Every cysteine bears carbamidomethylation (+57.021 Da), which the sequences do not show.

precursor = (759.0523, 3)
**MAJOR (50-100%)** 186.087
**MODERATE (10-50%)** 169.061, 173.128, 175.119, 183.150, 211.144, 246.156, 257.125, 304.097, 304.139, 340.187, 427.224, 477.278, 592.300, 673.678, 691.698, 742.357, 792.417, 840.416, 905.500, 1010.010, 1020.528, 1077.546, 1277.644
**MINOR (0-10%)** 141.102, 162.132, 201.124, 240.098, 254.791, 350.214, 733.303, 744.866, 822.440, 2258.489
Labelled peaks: 169.061 -> b2-NH3, 173.128 -> internal SL-CO, 183.150 -> internal PL-CO, 186.087 -> b2, 201.124 -> internal SL, 211.144 -> internal PL, 240.098 -> b3-NH3, 257.125 -> b3, 340.187 -> internal PLE, 477.278 -> y4, 592.300 -> y5, 673.678 -> y19+++, 744.866 -> y14-NH3++, 792.417 -> y7, 840.416 -> y16++, 905.500 -> y8, 1010.010 -> y19++, 1020.528 -> y9, 1077.546 -> y10, 1277.644 -> y12
What it could be:
1. GQAPLESSLDSLGDISLDSSRK (90%)
Error: +0.5 ppm
Matched intensity: 70%
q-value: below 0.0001
Source protein: Nuclear mitotic apparatus protein 1 (NUMA1, A0ABI0P0E9)
Location: 1780-1801
Organism: Bos taurus
Observed mass: 2274.135 Da

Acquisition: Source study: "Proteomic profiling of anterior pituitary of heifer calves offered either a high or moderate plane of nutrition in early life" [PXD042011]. Taxonomy: Bos taurus. Experimental condition: material: anterior pituitary; treatment: high plane of nutrition; time: 21 weeks of age. The digestion used trypsin. Acquired on Q Exactive HF with HCD.